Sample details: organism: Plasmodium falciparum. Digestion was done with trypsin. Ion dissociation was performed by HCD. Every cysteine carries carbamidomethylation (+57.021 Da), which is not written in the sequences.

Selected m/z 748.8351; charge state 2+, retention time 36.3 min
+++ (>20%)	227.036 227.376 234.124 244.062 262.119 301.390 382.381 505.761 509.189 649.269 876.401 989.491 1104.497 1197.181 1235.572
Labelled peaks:
y5: 649.269
y7 +NI: 876.401
y8 +I: 989.491
y9 +D: 1104.497
y10 +M: 1235.572
b2 +NF: 262.119
a2: 234.124
Possible peptides:
1) NFMDININDMNR [90%]
PTMs: none
Elemental formula: C61H97N19O21S2
Mass error: +0.6 ppm
Bonds covered: 5 of 11
Observed mass: 1495.656 Da
Order taken from the database: N1-F2, N6-I7, N8-R12